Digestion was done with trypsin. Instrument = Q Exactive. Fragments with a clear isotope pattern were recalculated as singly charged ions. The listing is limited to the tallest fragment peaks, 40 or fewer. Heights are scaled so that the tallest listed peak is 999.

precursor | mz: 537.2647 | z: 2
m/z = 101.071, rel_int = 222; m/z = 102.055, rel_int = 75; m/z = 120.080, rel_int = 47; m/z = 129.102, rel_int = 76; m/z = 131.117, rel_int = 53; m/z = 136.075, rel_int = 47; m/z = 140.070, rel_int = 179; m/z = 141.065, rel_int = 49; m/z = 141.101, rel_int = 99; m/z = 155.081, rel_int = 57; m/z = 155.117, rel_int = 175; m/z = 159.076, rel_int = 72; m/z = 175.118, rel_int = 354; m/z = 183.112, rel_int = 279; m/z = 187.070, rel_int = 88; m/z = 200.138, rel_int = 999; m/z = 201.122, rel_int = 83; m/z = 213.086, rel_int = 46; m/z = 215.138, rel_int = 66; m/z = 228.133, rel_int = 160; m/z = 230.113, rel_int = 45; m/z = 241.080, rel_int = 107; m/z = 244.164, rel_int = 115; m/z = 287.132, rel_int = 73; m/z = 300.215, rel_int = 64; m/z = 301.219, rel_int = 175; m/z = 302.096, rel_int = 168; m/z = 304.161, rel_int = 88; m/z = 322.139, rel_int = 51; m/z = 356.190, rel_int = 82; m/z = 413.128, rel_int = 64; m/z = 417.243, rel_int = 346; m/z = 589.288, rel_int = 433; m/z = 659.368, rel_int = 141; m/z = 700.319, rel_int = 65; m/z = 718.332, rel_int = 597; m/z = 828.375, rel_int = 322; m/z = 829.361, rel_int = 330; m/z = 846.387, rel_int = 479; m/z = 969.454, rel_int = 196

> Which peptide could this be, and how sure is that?
NLQEGDIER, 99%

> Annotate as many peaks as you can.
175.118 = y1 +R | 304.161 = y2 +E | 417.243 = y3 +I | 589.288 = y5 +GD | 718.332 = y6 +E | 846.387 = y7 +Q | 228.133 = b2 +NL | 356.190 = b3 +Q | 287.132 = y2-NH3 | 700.319 = y6-H2O | 828.375 = y7-H2O | 829.361 = y7-NH3 | 200.138 = a2 | 159.076 = int. EG-CO | 187.070 = int. EG | 302.096 = int. EGD | 101.071 = Q immonium | 102.055 = E immonium

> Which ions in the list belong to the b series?
b2 and b3.

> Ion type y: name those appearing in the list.
y1, y2, y3, y5, y6 and y7.

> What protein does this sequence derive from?
Nucleolar protein 56 (DASC09_020880, A0AAV5QJ14, Saccharomycopsis crataegensis), residues 140 to 148.